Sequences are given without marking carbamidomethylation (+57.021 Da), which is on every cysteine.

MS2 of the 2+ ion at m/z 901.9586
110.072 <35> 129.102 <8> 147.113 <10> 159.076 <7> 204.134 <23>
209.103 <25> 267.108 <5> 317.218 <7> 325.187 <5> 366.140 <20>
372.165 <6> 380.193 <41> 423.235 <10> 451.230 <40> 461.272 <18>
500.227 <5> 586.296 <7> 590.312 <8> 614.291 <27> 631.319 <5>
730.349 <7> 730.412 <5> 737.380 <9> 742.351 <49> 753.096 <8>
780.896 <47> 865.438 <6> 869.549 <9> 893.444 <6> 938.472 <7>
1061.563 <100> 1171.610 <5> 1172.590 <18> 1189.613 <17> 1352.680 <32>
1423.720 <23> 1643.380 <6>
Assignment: LEHAYQPVQFEGSLGK (very strong, 99%)
Chemical formula: C82H123N21O25 | Calculated monoisotopic mass: 1801.8999 Da | Matched intensity: 90% | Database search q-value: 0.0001 | Organism: Mus musculus | Order taken from the database: L1-E2, P7-V8, G12-S13
Fragment ions: y1 147.113 | y2 204.134 | y3 317.218 | y5 461.272 | y6 590.312 | y7 737.380 | y8 865.438 | y10 1061.563 | y11 1189.613 | y12 1352.680 | y13 1423.720 | y14^2+ 780.896 | b3 380.193 | b4 451.230 | b5 614.291 | b6 742.351 | b8 938.472 | y1-H2O 129.102 | y11-H2O 1171.610 | y11-NH3 1172.590 | a4 423.235 | a5 586.296 | prec-NH3^2+ 893.444 | HA internal 209.103 | EH internal 267.108 | QPV internal 325.187 | HAY internal 372.165 | HAYQ internal 500.227 | imm H 110.072

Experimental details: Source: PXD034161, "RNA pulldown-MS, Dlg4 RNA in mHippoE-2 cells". In terms of species, the sample is from Mus musculus. The study seeks RNA-binding proteins that prefer m6A-modified RNA, using a biotinylated RNA bait from a known m6A site in the Dlg4 (PSD-95) mRNA 3'-UTR. Lysates of a mouse hippocampal cell line were pulled down with m6A-RNA, unmodified A-RNA or no RNA, and the eluates were compared by proteomics. The sample: strain: mHippoE-2; material: hippocampal cell line lysate; extract: RNA pulldown, streptavidin-agarose, biotin elution. Enzyme: trypsin. Acquisition instrument: Q Exactive HF.